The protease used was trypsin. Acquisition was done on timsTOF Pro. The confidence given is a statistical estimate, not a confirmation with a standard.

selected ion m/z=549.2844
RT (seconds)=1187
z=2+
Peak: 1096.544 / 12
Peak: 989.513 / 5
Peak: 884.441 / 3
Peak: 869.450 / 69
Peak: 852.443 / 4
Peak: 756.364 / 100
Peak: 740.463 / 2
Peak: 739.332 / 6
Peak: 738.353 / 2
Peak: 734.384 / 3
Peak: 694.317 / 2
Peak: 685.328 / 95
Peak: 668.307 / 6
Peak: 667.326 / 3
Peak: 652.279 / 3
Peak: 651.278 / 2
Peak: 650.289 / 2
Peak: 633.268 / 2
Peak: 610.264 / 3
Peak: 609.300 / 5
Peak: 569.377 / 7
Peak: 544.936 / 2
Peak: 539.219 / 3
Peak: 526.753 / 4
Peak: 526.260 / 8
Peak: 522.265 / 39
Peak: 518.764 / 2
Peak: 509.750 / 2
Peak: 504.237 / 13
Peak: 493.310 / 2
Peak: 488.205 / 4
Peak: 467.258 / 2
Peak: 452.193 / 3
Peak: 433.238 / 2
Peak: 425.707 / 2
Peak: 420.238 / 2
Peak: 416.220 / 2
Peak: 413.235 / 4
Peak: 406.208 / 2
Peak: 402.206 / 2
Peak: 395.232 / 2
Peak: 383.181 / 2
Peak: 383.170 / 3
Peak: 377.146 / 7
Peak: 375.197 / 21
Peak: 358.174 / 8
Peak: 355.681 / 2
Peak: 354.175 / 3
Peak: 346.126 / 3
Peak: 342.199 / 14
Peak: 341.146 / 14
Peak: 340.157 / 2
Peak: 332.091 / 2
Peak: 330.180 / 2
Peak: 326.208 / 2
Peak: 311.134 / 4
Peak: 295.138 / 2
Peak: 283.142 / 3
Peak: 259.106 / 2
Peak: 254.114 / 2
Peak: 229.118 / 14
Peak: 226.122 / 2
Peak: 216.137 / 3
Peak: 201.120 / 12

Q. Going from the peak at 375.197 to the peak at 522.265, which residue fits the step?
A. Gap of 147.068 observed, consistent with residue mass 147.068 for phenylalanine (F).

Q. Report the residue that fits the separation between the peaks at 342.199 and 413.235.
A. The gap comes to 71.036. The residue that fits is alanine (A), residue mass 71.037.

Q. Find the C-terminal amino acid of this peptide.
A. That is lysine (K).

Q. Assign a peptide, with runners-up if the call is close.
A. DILAYFNNK
P(correct): 0.99

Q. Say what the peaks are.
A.
* 201.120 = a2
* 229.118 = b2
* 342.199 = b3
* 358.174 = y3-NH3
* 375.197 = y3
* 395.232 = b4-H2O
* 413.235 = b4
* 522.265 = y4
* 539.219 = int. YFNN
* 668.307 = y5-NH3
* 685.328 = y5
* 739.332 = y6-NH3
* 756.364 = y6
* 869.450 = y7

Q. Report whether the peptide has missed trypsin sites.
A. It has none.

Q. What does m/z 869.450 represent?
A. m/z 869.450, ion y7, the last 7 residues (LAYFNNK), charge 1+.

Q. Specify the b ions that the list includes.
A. b2, b3 and b4.